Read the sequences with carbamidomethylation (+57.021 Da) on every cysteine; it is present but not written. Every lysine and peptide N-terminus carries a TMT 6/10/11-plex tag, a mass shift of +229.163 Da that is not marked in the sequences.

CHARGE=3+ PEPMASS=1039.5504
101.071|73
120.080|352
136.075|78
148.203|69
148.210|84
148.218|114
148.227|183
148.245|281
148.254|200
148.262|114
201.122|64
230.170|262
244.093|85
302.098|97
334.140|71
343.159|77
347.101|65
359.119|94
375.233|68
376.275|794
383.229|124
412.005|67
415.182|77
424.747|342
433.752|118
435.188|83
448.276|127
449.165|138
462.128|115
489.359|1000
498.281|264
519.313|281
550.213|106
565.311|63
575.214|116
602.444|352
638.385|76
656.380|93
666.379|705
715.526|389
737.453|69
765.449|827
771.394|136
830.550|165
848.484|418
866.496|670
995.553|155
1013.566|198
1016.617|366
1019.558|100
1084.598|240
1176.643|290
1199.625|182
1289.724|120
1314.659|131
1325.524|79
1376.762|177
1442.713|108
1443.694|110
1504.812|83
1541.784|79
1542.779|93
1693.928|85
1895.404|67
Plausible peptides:
  AFAFVTFADDQVAQSLCGEDLIIK: 99%
Modified residues: only the fixed ones | Molecular formula: C136[13C]8H224N30[15N]2O42S | Calculated mass: 3115.6306 Da | Share of listed intensity explained: 76% | Bond coverage: 21 of 23 | From protein: TAR DNA-binding protein 43 (TARDBP, A0ABI8AKF2) | Position in protein: 228-251 | Organism: Felis catus
Fragment assignments:
101.07 → immonium Q
120.08 → immonium F
201.12 → int VT
230.17 → tag ion
244.09 → int DQ
302.10 → int ADD
334.14 → int FAD
343.16 → int DQV
347.10 → int CGE
359.12 → int DDQ
376.28 → y1+
415.18 → int GEDL
435.19 → int TFAD
448.28 → b2+
449.17 → int FADD
462.13 → int CGED
489.36 → y2+
519.31 → b3+
602.44 → y3+
638.39 → a4+
666.38 → b4+
715.53 → y4+
737.45 → a5+
765.45 → b5+
830.55 → y5+
848.48 → b6-H2O+
866.50 → b6+
995.55 → b7-H2O+
1013.57 → b7+
1016.62 → y7+
1084.60 → b8+
1176.64 → y8+
1199.63 → b9+
1289.72 → y9+
1314.66 → b10+
1376.76 → y10+
1442.71 → b11+
1504.81 → y11+
1541.78 → b12+
1542.78 → b12+ 13C

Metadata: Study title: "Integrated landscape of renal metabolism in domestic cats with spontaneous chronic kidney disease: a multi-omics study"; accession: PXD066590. Sampled organism(s): Felis catus. The sample: material: kidney cortex. Cleaved with trypsin. Instrument of acquisition: Orbitrap Fusion Lumos.